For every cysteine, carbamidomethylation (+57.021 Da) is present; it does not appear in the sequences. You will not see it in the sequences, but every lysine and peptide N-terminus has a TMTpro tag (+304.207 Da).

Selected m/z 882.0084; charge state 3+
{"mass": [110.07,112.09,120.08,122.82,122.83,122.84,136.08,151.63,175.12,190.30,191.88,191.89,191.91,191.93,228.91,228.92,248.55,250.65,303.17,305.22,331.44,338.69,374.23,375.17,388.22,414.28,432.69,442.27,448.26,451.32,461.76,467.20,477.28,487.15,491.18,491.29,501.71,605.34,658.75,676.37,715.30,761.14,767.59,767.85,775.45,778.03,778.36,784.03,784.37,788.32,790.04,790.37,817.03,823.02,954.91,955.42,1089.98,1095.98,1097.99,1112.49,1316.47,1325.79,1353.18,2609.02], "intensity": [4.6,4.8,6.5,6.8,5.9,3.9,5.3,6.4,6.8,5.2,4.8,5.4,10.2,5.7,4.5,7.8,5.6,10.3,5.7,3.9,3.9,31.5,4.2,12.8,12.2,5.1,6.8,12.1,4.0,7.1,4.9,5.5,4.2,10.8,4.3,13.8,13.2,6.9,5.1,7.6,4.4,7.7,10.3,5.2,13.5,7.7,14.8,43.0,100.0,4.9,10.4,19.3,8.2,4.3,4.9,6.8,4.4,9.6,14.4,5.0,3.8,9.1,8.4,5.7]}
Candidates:
1. HYAVFLS(ph)EDS(ph)S(ph)DEECRR (strong)
Theoretical neutral mass: 2643.0076 Da
Precursor mass error: -1.6 ppm
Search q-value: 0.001
Organism: Mus musculus
Order taken from the database: L6-S11, E13-R16
Labelled peaks: 175.12 y(1); 375.17 y(5)^2+; 432.69 y(6)^2+; 442.27 b(1); 605.34 b(2); 303.17 b(2)^2+; 676.37 b(3); 338.69 b(3)^2+; 775.45 b(4); 388.22 b(4)^2+; 461.76 b(5)^2+; 467.20 y(7)-98^2+; 414.28 a(1); 110.07 H immonium; 112.09 R-17 immonium; 120.08 F immonium; 136.08 Y immonium; 305.22 whole tag

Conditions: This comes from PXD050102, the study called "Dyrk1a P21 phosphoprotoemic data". The sample was taken from Mus musculus. Sample details: material: whole brain; time: postnatal day 21; extract: phosphopeptide immunoaffinity enrichment. The peptides come from proteins digested with trypsin. Spectra were recorded on Orbitrap Fusion using HCD fragmentation.